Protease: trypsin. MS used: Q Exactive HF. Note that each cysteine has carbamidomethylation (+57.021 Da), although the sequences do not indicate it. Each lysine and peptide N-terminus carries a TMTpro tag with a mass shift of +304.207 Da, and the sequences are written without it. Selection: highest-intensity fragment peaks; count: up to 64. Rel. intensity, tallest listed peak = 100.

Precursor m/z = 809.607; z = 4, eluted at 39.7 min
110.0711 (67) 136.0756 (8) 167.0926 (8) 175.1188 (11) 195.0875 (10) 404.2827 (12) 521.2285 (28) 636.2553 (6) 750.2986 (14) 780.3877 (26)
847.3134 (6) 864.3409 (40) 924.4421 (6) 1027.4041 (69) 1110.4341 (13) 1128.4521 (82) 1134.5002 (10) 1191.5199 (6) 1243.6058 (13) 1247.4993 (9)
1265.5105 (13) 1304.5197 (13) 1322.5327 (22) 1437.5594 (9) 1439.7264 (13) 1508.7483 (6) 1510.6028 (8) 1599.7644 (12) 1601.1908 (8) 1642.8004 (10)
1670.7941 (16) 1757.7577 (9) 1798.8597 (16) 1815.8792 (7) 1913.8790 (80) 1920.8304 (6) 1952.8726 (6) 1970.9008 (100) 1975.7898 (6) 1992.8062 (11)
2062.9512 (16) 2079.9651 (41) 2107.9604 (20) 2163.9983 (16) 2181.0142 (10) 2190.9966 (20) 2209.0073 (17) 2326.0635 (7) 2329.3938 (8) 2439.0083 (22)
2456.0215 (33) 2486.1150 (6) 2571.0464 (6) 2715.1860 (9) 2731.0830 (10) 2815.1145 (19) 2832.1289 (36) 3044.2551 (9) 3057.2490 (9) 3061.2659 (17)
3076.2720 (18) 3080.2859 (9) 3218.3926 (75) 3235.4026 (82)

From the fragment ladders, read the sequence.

With a charge of 4+, the precursor at m/z 809.607 amounts to 3234.399 Da as a neutral molecule.

Here is the y series, read from the C-terminus and starting from water plus a proton (19.018):
y1 175.1188: +156.1010 = R
y3 521.2285: +346.1097 = a gap consistent with C(+57.02) + W
y4 636.2553: +115.0268 = D
y5 750.2986: +114.0433 = N
y6 864.3409: +114.0423 = N
y7 1027.4041: +163.0632 = Y
y8 1128.4521: +101.0480 = T
y9 1265.5105: +137.0584 = H
y10 1322.5327: +57.0222 = G
y11 1437.5594: +115.0267 = D
y? 1992.8062: +555.2468 = an unassigned stretch
y? 2456.0215: +463.2153 = an unassigned stretch
y? 2571.0464: +115.0249 = D
y? 2731.0830: +160.0366 = C(+57.02)
y? 2832.1289: +101.0459 = T
From the final y ion to the whole peptide (MH+): 403.28 = V with the terminal +304.21

For the b series, read from the N-terminus and start from a proton (1.007):
b1 404.2827: +403.2754 = V with the terminal +304.21
b? 780.3877: +376.1050 = an unassigned stretch
b? 924.4421: +144.0544 = a gap consistent with G + S
b? 1243.6058: +319.1637 = a gap consistent with R + Y
b? 1439.7264: +196.1206 = a gap consistent with P + V
b? 1599.7644: +160.0380 = C(+57.02)
b? 1670.7941: +71.0297 = A
b? 1798.8597: +128.0656 = Q
b? 1913.8790: +115.0193 = D
b? 1970.9008: +57.0218 = G
b? 2107.9604: +137.0596 = H
b? 2209.0073: +101.0469 = T
b? 2486.1150: +277.1077 = a gap consistent with N + Y
b? 2715.1860: +229.0710 = a gap consistent with D + N
Interval from the last b ion to the full peptide (MH+ less H2O): 502.21 = an unassigned stretch

Partial sequence: VTCD<gap 144.0544><gap 319.1637><gap 196.1206>CAQDGHTYNND<gap 346.1097>R.

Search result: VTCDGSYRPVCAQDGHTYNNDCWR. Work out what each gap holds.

144.0544: GS, 144.053 by calculation
319.1637: YR, 319.164 by calculation
196.1206: PV, 196.121 by calculation
346.1097: C(cam)W, 346.110 by calculation
Peptide mass: 3234.399 Da (calculated).

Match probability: 99%
Annotated peaks: 110.0711: Imm-H | 136.0756: Imm-Y | 167.0926: int GH-CO | 175.1188: y_1+ | 195.0875: int GH | 404.2827: b_1+ | 521.2285: y_3+ | 636.2553: y_4+ | 750.2986: y_5+ | 780.3877: b_4+ | 847.3134: y_6-NH3+ | 864.3409: y_6+ | 924.4421: b_6+ | 1027.4041: y_7+ | 1110.4341: y_8-H2O+ | 1128.4521: y_8+ | 1243.6058: b_8+ | 1247.4993: y_9-H2O+ | 1265.5105: y_9+ | 1304.5197: y_10-H2O+ | 1322.5327: y_10+ | 1437.5594: y_11+ | 1439.7264: b_10+ | 1599.7644: b_11+ | 1642.8004: a_12+ | 1670.7941: b_12+ | 1798.8597: b_13+ | 1913.8790: b_14+ | 1970.9008: b_15+ | 1975.7898: y_16-NH3+ | 1992.8062: y_16+ | 2079.9651: a_16+ | 2107.9604: b_16+ | 2181.0142: a_17+ | 2190.9966: b_17-H2O+ | 2209.0073: b_17+ | 2439.0083: y_20-NH3+ | 2456.0215: y_20+ | 2486.1150: b_19+ | 2571.0464: y_21+ | 2715.1860: b_21+ | 2731.0830: y_22+ | 2815.1145: y_23-NH3+ | 2832.1289: y_23+ | 3044.2551: b_23-NH3+ | 3235.4026: p+